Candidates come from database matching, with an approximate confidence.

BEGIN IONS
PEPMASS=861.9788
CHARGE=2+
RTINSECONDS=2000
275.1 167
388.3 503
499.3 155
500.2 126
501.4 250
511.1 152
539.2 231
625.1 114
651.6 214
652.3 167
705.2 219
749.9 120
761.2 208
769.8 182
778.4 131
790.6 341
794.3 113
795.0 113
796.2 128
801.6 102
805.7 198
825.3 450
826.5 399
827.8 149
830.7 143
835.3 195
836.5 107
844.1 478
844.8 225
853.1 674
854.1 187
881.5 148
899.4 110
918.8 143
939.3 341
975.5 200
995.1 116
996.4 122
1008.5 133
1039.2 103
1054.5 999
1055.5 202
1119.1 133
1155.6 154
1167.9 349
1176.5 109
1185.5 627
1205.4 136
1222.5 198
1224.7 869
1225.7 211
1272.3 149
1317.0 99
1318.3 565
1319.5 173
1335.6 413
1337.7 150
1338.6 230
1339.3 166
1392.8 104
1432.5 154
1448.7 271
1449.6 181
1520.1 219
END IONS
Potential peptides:
1. IAEANGLS[Formyl]NPNLIIAGK 0.90
Elemental formula: C75H127N21O25
Calculated monoisotopic mass: 1721.9312 Da
Share of listed intensity explained: 48%
Bonds covered: 11 of 16
From protein: Extracellular protein,gamma-D-glutamate-meso-diaminopimelate muropeptidase (lp_3421, F9UUA0)
Organism: Lactiplantibacillus plantarum
Neutral mass: 1721.943 Da
Order not shown by the fragments: E3-A4, P10-L12, A15-K17
Ion assignments: 275.1 is y(3)+; 388.3 is y(4)+; 499.3 is b(5)+; 501.4 is y(5)+; 539.2 is b(6)-NH3+; 652.3 is b(7)-NH3+; 769.8 is y(15)++; 805.7 is y(16)++; 825.3 is y(8)+; 853.1 is p-H2O++; 939.3 is y(9)+; 1054.5 is y(10)+; 1055.5 is y(10)+ M+1; 1167.9 is y(11)+; 1205.4 is b(12)-NH3+; 1222.5 is b(12)+; 1224.7 is y(12)+; 1225.7 is y(12)+ M+1; 1335.6 is b(13)+; 1338.6 is y(13)+; 1448.7 is b(14)+; 1449.6 is b(14)+ M+1

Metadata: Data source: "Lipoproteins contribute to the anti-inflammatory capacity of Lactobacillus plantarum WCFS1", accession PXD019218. Biological source: Lactiplantibacillus plantarum WCFS1. Sample details: strain: WCFS1; material: culture supernatant proteins; medium: chemically defined medium; extract: TCA precipitation, SDS-PAGE gel slices; genotype: lgt deletion mutant; fraction: gel slice 1. Proteolytic enzyme: trypsin. Run on LTQ Orbitrap, fragmented with CID. Fragments were measured at unit resolution, so match them within 0.5 m/z.